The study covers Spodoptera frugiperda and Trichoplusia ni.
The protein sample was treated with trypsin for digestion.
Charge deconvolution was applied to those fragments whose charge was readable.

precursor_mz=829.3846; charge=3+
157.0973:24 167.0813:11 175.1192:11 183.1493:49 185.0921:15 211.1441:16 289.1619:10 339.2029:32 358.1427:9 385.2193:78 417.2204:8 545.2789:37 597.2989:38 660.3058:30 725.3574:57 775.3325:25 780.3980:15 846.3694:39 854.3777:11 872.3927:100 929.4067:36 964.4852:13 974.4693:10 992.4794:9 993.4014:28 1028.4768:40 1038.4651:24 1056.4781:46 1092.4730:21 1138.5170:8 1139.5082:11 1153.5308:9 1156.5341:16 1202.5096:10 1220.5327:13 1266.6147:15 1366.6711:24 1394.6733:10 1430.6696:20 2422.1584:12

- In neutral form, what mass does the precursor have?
  The calculation (m/z − 1.00728) × 3 returns 2485.132 Da.

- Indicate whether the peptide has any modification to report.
  Yes. Modification(s): oxidation on M7 and oxidation on M14.

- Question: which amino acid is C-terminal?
  Arginine [R].

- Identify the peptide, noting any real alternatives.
  RLDPDQM[+15.9949]PSPIQVM[+15.9949]ADDQQNR (very strong)

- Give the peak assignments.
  [(157.10, "int PS-CO"), (167.08, "int PS-H2O"), (175.12, "y1+"), (183.15, "int PI-CO"), (185.09, "int PS"), (211.14, "int PI"), (289.16, "y2+"), (339.20, "int PIQ"), (385.22, "b3+"), (417.22, "y3+"), (545.28, "y4+"), (597.30, "b5+"), (660.31, "y5+"), (725.36, "b6+"), (775.33, "y6+"), (846.37, "y7+"), (854.38, "b7-H2O+"), (872.39, "b7+"), (929.41, "y8-CH4SO+"), (992.48, "b9-CH4SO+"), (993.40, "y8+"), (1028.48, "a9+"), (1038.47, "b9-H2O+"), (1056.48, "b9+"), (1092.47, "y9+"), (1153.53, "b10+"), (1156.53, "y10-CH4SO+"), (1220.53, "y10+"), (1266.61, "b11+"), (1366.67, "a12+"), (1394.67, "b12+"), (1430.67, "y12+")]